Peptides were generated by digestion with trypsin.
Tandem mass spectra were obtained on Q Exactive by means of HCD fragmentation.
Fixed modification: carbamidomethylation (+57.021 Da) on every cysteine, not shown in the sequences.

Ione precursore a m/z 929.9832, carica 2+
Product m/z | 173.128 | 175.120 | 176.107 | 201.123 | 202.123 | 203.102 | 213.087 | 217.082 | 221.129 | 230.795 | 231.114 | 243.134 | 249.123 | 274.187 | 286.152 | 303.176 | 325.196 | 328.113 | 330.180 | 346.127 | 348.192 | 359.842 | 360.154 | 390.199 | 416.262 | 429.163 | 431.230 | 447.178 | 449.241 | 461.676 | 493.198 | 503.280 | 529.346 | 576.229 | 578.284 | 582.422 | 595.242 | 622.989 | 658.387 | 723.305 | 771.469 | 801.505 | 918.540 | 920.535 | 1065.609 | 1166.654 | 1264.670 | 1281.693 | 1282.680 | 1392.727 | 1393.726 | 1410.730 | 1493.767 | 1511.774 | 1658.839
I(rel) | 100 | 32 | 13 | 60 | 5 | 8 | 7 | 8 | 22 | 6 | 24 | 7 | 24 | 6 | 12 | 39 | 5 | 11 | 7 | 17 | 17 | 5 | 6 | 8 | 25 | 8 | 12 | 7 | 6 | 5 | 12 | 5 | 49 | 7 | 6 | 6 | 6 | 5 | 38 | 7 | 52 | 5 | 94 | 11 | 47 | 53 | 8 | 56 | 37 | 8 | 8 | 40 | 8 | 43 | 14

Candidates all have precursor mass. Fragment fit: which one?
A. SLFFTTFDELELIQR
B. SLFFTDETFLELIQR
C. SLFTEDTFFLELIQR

C

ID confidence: 0.99
Annotated peaks:
175.120,y1
303.176,y2
416.262,y3
529.346,y4
658.387,y5
771.469,y6
918.540,y7
1065.609,y8
1166.654,y9
1281.693,y10
1410.730,y11
1511.774,y12
1658.839,y13
201.123,b2
348.192,b3
449.241,b4
578.284,b5
286.152,y2-NH3
1264.670,y10-NH3
1392.727,y11-H2O
1493.767,y12-H2O
330.180,b3-H2O
431.230,b4-H2O
173.128,a2
217.082,int DT
221.129,int FT-CO
231.114,int FT-H2O
243.134,int LE
249.123,int FT
328.113,int TED-H2O
346.127,int TED
1393.726,y11-H2O iso1